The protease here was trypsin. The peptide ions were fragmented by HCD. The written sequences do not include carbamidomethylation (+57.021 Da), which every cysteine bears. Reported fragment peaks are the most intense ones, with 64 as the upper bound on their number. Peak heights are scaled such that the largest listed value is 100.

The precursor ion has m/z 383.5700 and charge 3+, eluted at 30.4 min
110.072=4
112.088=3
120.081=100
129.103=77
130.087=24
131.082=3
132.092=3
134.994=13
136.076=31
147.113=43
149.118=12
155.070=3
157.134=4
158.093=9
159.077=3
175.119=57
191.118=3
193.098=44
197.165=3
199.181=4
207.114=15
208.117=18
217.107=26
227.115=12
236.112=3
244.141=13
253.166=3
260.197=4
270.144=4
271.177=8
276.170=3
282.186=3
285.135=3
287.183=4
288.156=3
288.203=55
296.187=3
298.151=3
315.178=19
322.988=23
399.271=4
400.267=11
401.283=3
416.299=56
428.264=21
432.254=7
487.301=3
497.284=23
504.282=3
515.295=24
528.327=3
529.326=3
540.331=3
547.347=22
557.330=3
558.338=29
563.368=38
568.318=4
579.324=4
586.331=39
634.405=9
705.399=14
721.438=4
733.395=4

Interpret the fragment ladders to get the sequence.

Neutral mass 1147.688 Da (precursor m/z 383.5700, 3+).

y series (read from the C-terminus; start 19.018, water plus a proton):
y1 175.119: +156.101 = R
y2 288.203: +113.084 = L/I
y3 416.299: +128.096 = K
y4 563.368: +147.069 = F
y5 634.405: +71.037 = A
y6 721.438: +87.033 = S
Last y -> MH+ (whole peptide): 427.26 = an unassigned stretch

b series read N-terminus first; origin at a proton (1.007):
b2 244.141: +243.134 = a gap (could be D + K, or R + S, in either order)
b3 315.178: +71.037 = A
b4 428.264: +113.086 = L/I
b5 515.295: +87.031 = S
b6 586.331: +71.036 = A
b7 733.395: +147.064 = F
Gap between the last b ion and the whole peptide (MH+, less water): 397.29 = an unassigned stretch

Together the steps give [243.134 Da]ALSAFKLR, with each open stretch written as its mass. L is written for L/I.

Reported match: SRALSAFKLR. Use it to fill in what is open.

243.134 = SR (calculated 243.133)
Calculated mass 1147.683 Da; observed 1147.688 Da.

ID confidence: secure
Peak annotations: imm(R-NH3) at 112.09; imm(F) at 120.08; int. SA-CO at 131.08; b3 2+ at 158.09; int. SA at 159.08; y1 at 175.12; b2-NH3 at 227.12; b2 at 244.14; y2-NH3 at 271.18; int. FK at 276.17; y4 2+ at 282.19; a3 at 287.18; y2 at 288.20; b3-NH3 at 298.15; b3 at 315.18; y3-NH3 at 399.27; a4 at 400.27; y3 at 416.30; b4 at 428.26; a5 at 487.30; b5-H2O at 497.28; b5 at 515.30; a6 at 558.34; y4 at 563.37; b6-H2O at 568.32; b6 at 586.33; y5 at 634.41; y6 at 721.44; b7 at 733.40